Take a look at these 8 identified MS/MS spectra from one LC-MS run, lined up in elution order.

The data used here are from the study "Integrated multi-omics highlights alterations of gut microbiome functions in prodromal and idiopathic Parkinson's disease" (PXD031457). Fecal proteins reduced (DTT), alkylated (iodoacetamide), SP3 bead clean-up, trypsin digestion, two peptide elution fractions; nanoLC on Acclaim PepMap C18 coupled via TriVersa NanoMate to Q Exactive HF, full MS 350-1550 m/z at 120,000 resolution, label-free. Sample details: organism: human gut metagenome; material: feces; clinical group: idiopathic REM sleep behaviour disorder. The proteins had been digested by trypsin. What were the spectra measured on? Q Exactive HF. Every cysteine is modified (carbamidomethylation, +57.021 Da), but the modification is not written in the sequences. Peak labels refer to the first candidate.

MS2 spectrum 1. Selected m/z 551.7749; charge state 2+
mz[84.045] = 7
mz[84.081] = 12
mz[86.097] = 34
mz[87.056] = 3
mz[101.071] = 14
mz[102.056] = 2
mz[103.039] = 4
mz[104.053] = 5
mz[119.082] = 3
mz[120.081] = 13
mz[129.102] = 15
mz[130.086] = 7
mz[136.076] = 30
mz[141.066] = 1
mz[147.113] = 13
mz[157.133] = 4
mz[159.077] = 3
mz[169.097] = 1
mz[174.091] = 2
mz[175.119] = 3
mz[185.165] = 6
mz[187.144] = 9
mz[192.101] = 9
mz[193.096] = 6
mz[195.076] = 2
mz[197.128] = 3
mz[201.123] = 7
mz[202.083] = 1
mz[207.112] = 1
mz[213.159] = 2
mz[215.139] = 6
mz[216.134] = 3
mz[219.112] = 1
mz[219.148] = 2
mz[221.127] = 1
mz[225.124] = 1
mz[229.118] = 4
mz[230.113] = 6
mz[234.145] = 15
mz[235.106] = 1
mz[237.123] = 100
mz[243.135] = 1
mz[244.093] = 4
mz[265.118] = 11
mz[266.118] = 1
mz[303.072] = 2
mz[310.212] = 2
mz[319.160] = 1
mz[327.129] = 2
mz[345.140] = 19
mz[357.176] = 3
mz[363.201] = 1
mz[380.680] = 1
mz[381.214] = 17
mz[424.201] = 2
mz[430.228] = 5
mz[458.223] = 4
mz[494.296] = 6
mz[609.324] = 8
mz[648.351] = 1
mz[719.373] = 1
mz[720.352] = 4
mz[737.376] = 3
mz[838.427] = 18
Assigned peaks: 147.113: y1 +K, 234.145: y2 +S, 381.214: y3 +F, 494.296: y4 +I, 609.324: y5 +D, 737.376: y6 +Q, 838.427: y7 +T, 265.118: b2 +TY, 129.102: y1-H2O, 130.086: y1-NH3, 216.134: y2-H2O, 363.201: y3-H2O, 719.373: y6-H2O, 720.352: y6-NH3, 237.123: a2, 201.123: internal DI-CO, 207.112: internal FS-CO, 229.118: internal DI, 230.113: internal TQ, 235.106: internal FS, 244.093: internal QD, 327.129: internal TQD-H2O, 345.140: internal TQD, 357.176: internal QDI, 458.223: internal TQDI, 84.045: imm. Q-NH3, 84.081: imm. K-NH3, 86.097: imm. L/I, 101.071: imm. Q, 120.081: imm. F, 136.076: imm. Y
Suggested sequence: TYTQDIFSK, probability 99%
PTMs: none; Calculated mass: 1101.5342 Da; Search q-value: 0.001; Order not fixed by the main ion series: T1-Y2

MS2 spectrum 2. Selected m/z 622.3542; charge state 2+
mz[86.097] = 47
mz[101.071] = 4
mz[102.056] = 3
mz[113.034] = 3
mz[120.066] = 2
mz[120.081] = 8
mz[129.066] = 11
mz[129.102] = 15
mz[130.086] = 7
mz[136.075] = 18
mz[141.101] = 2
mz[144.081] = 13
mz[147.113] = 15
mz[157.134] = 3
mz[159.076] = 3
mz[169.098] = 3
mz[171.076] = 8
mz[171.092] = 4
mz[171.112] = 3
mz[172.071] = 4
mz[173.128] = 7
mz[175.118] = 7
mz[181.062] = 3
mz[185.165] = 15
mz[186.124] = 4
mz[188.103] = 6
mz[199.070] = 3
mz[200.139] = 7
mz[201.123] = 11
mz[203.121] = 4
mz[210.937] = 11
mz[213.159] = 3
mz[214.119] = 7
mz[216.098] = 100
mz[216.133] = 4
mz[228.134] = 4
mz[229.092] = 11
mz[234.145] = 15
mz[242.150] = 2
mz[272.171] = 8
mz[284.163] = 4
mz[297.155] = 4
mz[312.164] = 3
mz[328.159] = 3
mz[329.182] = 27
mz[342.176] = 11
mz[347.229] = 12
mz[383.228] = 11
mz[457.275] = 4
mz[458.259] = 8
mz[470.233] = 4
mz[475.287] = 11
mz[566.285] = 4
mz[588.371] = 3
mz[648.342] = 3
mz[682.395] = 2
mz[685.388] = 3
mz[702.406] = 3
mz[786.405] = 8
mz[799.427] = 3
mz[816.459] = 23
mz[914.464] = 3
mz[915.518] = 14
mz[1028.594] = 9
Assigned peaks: 147.113: y1 +K, 234.145: y2 +S, 347.229: y3 +L, 475.287: y4 +Q, 588.371: y5 +I, 702.406: y6 +N, 816.459: y7 +N, 915.518: y8 +V, 216.098: b2 +TN, 329.182: b3 +L, 129.102: y1-H2O, 130.086: y1-NH3, 216.133: y2-H2O, 457.275: y4-H2O, 685.388: y6-NH3, 799.427: y7-NH3, 199.070: b2-NH3, 188.103: a2, 173.128: internal LS-CO, 185.165: internal LV-CO, 186.124: internal VN-CO, 200.139: internal NL-CO, 201.123: internal LS, 213.159: internal LV, 214.119: internal VN, 228.134: internal NL, 229.092: internal NN, 242.150: internal IQ, 328.159: internal VNN, 342.176: internal NNI, 470.233: internal NNIQ, 86.097: imm. L/I, 101.071: imm. Q
Suggested sequence: TNLVNNIQLSK, probability 99%
PTMs: none; Calculated mass: 1242.6932 Da; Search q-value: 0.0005; Order not fixed by the main ion series: T1-N2

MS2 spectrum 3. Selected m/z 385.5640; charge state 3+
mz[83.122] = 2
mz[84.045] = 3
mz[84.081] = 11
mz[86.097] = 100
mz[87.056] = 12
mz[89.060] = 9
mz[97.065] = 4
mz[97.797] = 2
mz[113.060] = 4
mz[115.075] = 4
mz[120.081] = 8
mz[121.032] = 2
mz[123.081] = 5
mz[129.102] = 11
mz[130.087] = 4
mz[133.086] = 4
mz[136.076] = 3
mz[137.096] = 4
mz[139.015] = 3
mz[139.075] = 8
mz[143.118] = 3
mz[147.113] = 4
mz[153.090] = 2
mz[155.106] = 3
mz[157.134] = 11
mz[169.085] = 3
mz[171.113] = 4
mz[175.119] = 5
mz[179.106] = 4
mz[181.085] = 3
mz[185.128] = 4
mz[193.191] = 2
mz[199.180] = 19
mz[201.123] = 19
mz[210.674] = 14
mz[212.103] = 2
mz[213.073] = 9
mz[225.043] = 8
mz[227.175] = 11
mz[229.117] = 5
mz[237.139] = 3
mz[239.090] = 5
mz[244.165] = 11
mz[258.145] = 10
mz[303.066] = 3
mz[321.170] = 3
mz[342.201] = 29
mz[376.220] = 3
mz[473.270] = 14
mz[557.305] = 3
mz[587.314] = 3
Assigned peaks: 147.113: y1 +K, 376.220: y3 +TQ, 473.270: y4 +P, 237.139: y4^2, 587.314: y5 +N, 227.175: b2 +LI, 342.201: b3 +D, 129.102: y1-H2O, 130.087: y1-NH3, 258.145: y2-NH3, 199.180: a2, 201.123: internal ID-CO, 212.103: internal NP, 229.117: internal ID, 84.045: imm. Q-NH3, 84.081: imm. K-NH3, 86.097: imm. L/I, 87.056: imm. N
Suggested sequence: LIDIINPTQK, probability 99%
PTMs: none; Calculated mass: 1153.6707 Da; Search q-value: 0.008; Order not fixed by the main ion series: T8-Q9

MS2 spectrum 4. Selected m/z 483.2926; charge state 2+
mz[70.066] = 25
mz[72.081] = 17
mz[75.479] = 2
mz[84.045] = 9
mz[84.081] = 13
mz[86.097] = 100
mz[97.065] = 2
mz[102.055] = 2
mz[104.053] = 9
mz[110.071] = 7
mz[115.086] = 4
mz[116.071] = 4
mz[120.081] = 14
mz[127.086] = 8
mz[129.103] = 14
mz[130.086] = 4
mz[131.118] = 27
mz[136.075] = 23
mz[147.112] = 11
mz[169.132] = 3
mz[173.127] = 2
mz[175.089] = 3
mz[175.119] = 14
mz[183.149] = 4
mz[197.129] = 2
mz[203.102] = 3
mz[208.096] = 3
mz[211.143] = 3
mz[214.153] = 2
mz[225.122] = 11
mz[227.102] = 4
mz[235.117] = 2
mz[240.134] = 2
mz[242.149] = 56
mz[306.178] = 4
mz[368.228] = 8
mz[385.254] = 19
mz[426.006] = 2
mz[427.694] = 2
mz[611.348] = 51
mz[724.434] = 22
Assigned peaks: 175.119: y1 +R, 385.254: y3 +PI, 611.348: y5 +PE, 306.178: y5^2, 724.434: y6 +L, 242.149: b2 +LQ, 368.228: y3-NH3, 225.122: b2-NH3, 214.153: a2, 183.149: internal LP-CO, 211.143: internal LP, 227.102: internal PE, 70.066: imm. P, 84.045: imm. E-H2O, 86.097: imm. L/I, 102.055: imm. E
Suggested sequence: LQLPEPIR, probability 85%
PTMs: none; Calculated mass: 964.5706 Da; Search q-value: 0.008; Order not fixed by the main ion series: L1-Q2, P4-E5, P6-I7

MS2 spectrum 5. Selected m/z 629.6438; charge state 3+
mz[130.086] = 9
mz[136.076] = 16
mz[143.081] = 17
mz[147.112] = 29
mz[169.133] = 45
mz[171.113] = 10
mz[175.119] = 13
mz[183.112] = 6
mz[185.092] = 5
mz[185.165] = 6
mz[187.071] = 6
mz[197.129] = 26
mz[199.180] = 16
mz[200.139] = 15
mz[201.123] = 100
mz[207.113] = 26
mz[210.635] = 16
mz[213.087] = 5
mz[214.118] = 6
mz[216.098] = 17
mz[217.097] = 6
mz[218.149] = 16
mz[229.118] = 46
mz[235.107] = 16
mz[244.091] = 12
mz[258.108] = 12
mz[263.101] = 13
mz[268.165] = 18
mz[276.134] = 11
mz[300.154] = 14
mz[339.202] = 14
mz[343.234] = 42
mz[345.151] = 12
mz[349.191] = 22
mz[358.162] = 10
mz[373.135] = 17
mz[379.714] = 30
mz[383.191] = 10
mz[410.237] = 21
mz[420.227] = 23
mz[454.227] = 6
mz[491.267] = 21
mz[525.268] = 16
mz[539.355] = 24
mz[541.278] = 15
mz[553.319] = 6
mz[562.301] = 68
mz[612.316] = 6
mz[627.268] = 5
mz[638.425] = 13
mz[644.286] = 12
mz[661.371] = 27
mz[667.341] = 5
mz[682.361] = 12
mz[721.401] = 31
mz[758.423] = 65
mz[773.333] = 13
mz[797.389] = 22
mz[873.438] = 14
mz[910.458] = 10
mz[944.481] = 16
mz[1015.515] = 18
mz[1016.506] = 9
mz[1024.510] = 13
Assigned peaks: 147.112: y1 +K, 218.149: y2 +A, 349.191: y3 +M, 420.227: y4 +A, 491.267: y5 +A, 562.301: y6 +A, 661.371: y7 +V, 758.423: y8 +P, 379.714: y8^2, 873.438: y9 +D, 944.481: y10 +A, 1015.515: y11 +A, 229.118: b2 +DL, 300.154: b3 +A, 644.286: b6 +TNE, 773.333: b7 +E, 130.086: y1-NH3, 200.139: y2-H2O, 383.191: b4-H2O, 627.268: b6-NH3, 201.123: a2, 143.081: internal AA, 169.133: internal PV-CO, 171.113: internal VA, 185.092: internal DP-CO, 187.071: internal AD, 197.129: internal PV, 213.087: internal DP, 214.118: internal AAA, 216.098: internal TN, 244.091: internal NE, 258.108: internal AAD, 268.165: internal PVA, 339.202: internal PVAA, 358.162: internal EEV, 373.135: internal NEE, 410.237: internal PVAAA, 541.278: internal PVAAAM
Suggested sequence: DLATNEEVAADPVAAAMAK, probability 99%
PTMs: none; Calculated mass: 1885.9091 Da; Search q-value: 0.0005; Order not fixed by the main ion series: D1-L2, T4-E6

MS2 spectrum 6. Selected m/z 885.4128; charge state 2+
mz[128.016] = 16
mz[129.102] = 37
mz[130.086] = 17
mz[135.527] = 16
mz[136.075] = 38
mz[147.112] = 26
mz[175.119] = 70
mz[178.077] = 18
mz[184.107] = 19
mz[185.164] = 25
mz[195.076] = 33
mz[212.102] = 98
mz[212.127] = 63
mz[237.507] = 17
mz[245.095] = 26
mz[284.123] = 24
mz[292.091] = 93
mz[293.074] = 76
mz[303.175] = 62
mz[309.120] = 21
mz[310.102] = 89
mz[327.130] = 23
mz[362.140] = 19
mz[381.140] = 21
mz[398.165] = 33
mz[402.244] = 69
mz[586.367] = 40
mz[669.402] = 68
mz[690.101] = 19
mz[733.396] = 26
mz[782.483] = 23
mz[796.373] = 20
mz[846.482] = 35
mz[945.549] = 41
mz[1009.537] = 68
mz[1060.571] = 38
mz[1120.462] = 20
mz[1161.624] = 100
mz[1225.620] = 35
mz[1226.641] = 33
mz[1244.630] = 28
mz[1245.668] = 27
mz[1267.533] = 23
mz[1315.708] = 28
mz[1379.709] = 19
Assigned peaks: 175.119: y1 +R, 303.175: y3 +GA, 402.244: y4 +V, 586.367: y6 +AI, 733.396: y7 +M[Oxidation], 846.482: y8 +L, 1009.537: y9 +Y, 1225.620: y11 +TD, 212.102: b2 +NP, 327.130: b3 +D, 398.165: b4 +A, 669.402: y7-CH4SO, 782.483: y8-CH4SO, 945.549: y9-CH4SO, 1060.571: y10-CH4SO, 1161.624: y11-CH4SO, 195.076: b2-NH3, 309.120: b3-H2O, 310.102: b3-NH3, 381.140: b4-NH3, 1120.462: b10-CH4SO, 184.107: a2, 284.123: internal PDA, 136.075: imm. Y
Suggested sequence: NPDAM[Oxidation]TDYLM[Oxidation]AIVGAR, probability 99%
PTMs: oxidation on M5 and oxidation on M10; Calculated mass: 1768.8124 Da; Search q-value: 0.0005; Order not fixed by the main ion series: N1-P2, T6-D7, A11-I12, G14-A15

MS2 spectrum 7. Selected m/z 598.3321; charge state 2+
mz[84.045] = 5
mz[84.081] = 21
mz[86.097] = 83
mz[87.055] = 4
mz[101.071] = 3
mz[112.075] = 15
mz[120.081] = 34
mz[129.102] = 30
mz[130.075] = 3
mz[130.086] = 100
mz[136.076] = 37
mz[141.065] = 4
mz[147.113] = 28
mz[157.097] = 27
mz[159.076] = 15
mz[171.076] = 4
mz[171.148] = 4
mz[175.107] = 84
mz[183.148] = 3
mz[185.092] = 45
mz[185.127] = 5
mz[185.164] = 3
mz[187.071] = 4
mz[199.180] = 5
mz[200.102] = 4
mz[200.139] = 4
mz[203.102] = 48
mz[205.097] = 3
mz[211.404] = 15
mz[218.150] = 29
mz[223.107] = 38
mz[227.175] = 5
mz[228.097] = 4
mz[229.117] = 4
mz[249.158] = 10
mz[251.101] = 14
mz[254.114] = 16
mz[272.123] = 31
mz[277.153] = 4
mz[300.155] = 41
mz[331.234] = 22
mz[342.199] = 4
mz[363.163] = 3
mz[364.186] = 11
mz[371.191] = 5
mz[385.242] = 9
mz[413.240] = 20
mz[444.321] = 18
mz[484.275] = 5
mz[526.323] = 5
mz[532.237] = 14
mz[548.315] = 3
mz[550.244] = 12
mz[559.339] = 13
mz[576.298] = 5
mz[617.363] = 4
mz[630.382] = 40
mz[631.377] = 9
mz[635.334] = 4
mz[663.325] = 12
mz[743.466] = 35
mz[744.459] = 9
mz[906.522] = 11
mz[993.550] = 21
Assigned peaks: 147.113: y1 +K, 218.150: y2 +A, 331.234: y3 +I, 444.321: y4 +L, 559.339: y5 +D, 630.382: y6 +A, 743.466: y7 +L, 906.522: y8 +Y, 203.102: b2 +TT, 129.102: y1-H2O, 130.086: y1-NH3, 200.139: y2-H2O, 185.092: b2-H2O, 272.123: b3-H2O, 175.107: a2, 159.076: internal AD-CO, 185.127: internal LA, 187.071: internal AD, 199.180: internal LI-CO, 223.107: internal SY-CO, 227.175: internal LI, 229.117: internal DL, 249.158: internal YL-CO, 251.101: internal SY, 277.153: internal YL, 300.155: internal LAD, 364.186: internal SYL, 413.240: internal LADL, 84.081: imm. K-NH3, 86.097: imm. L/I, 136.076: imm. Y
Suggested sequence: TTSYLADLIAK, probability 99%
PTMs: none; Calculated mass: 1194.6496 Da; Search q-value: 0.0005; Order not fixed by the main ion series: none

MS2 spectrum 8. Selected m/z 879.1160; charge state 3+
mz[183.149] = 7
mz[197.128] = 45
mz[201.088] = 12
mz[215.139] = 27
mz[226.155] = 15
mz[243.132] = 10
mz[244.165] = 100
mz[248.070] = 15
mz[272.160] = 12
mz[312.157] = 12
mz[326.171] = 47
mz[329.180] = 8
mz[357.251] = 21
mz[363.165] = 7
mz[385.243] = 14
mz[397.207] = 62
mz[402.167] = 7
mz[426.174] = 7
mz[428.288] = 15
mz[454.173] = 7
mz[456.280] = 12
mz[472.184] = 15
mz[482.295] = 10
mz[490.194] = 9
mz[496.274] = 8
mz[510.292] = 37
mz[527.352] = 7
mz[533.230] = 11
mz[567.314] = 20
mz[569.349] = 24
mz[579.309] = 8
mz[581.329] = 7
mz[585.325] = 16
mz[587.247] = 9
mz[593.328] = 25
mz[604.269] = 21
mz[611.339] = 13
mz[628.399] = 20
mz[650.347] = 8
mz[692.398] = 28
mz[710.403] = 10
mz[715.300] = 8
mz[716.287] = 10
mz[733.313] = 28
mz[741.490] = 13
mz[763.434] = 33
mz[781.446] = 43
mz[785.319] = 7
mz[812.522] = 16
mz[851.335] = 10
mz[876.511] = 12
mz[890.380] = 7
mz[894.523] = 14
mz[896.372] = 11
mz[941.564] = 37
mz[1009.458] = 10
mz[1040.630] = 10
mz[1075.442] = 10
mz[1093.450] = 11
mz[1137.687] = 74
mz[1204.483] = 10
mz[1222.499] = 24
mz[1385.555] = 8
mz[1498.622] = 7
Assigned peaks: 244.165: y2 +PK, 357.251: y3 +I, 428.288: y4 +A, 527.352: y5 +V, 628.399: y6 +T, 741.490: y7 +I, 812.522: y8 +A, 941.564: y9 +E, 1040.630: y10 +V, 1137.687: y11 +P, 569.349: y11^2, 243.132: b2 +EI, 490.194: b4 +SC, 587.247: b5 +P, 1093.450: b10, 1222.499: b11 +E, 1385.555: b12 +Y, 1498.622: b13 +L, 226.155: y2-H2O, 763.434: y14-NH3^2, 312.157: b3-H2O, 472.184: b4-H2O, 890.380: b8-H2O, 1075.442: b10-H2O, 1204.483: b11-H2O, 215.139: a2, 197.128: internal PV, 201.088: internal AE, 248.070: internal SC, 272.160: internal TVA, 326.171: internal PVE, 385.243: internal AITV, 397.207: internal PVEA, 510.292: internal PVEAI, 533.230: internal PSFSN, 604.269: internal PSFSNA, 611.339: internal PVEAIT
Suggested sequence: EISCPSFSNAEYLPVEAITVAIPK, probability 99%
PTMs: only the fixed ones; Calculated mass: 2634.3251 Da; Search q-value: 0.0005; Order not fixed by the main ion series: E1-I2, S3-C4, S6-A10, P23-K24